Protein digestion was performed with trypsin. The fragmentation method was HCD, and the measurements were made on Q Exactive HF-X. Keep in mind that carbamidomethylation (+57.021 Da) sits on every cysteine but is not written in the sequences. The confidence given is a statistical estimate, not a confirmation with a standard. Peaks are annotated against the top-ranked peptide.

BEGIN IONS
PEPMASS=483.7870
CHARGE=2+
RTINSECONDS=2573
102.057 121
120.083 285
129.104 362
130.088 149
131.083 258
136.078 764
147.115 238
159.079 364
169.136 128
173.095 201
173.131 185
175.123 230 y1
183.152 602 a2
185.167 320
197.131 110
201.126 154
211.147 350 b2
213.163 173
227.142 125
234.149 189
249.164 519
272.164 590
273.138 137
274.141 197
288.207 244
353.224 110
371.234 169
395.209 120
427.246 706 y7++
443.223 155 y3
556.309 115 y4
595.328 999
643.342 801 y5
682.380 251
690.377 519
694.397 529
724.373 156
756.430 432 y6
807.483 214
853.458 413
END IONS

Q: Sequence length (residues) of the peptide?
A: Residue count: 8.

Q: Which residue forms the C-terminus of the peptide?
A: Arginine, i.e. R.

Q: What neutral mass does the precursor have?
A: 965.559 Da, where the mass equals 2 times (m/z − 1.00728).

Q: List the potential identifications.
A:
* LPISIHMR (very high)

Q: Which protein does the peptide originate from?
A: TatD family hydrolase (MX635_01945, A0AAW8RA43, Carnobacterium divergens), residues 123 to 130; the same sequence is also encoded elsewhere (other genes: 2).

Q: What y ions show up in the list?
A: y1, y3, y4, y5, y6 and y7.

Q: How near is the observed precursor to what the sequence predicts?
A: The theoretical m/z is 483.7813, which gives an error of +11.8 ppm.